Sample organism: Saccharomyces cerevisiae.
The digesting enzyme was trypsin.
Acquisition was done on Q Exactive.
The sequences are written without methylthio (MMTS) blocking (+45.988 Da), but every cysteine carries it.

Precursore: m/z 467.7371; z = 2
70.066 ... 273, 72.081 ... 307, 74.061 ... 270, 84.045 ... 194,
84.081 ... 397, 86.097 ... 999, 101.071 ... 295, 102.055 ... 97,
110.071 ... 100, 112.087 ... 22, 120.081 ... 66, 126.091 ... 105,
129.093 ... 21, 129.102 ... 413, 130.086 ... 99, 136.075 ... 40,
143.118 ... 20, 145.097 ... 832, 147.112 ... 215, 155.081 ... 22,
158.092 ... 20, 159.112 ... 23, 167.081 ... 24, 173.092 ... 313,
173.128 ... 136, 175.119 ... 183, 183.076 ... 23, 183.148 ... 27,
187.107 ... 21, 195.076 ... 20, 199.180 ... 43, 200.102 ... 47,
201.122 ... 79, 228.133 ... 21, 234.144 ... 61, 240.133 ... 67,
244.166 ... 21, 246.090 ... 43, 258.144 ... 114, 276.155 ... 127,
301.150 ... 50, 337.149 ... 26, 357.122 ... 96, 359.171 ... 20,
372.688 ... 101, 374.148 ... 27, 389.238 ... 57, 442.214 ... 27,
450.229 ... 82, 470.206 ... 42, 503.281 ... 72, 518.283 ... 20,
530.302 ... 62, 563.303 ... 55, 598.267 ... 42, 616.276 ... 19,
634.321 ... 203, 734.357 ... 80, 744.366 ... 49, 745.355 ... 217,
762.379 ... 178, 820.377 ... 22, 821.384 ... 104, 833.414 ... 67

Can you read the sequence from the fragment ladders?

Precursor m/z = 467.7371, charge = 2+, neutral mass = 933.460 Da.

y ions read from the C-terminal end; the starting point is water plus a proton (19.018):
y1 147.112: +128.094 = K
y2 276.155: +129.043 = E
y3 389.238: +113.083 = L/I
y4 503.281: +114.043 = N
y5 634.321: +131.040 = M
y6 762.379: +128.058 = Q
y7 833.414: +71.035 = A
From the final y ion to the full peptide (MH+): 101.05 = T

b-ion ladder, read starting at the N-terminus, from a single proton (1.007):
b2 173.092: +172.085 = perhaps A + T (order unknown)
b3 301.150: +128.058 = Q

The assignment is TAQMNLEK, and calculation gives its mass as 933.459 Da. The steps do not tell L from I, so the letters chosen there are not shown by the ladders.

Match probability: 99%
Annotated peaks: 147.112 y(1), 276.155 y(2), 389.238 y(3), 503.281 y(4), 634.321 y(5), 762.379 y(6), 833.414 y(7), 173.092 b(2), 301.150 b(3), 129.102 y(1)-H2O, 130.086 y(1)-NH3, 258.144 y(2)-H2O, 744.366 y(6)-H2O, 745.355 y(6)-NH3, 372.688 y(6)-H2O(2+), 155.081 b(2)-H2O, 74.061 a(1), 145.097 a(2), 200.102 int(AQ), 228.133 int(NL), 246.090 int(MN), 359.171 int(MNL), 374.148 int(QMN), 84.045 immonium E-H2O, 84.081 immonium K-NH3, 86.097 immonium L/I, 101.071 immonium Q, 102.055 immonium E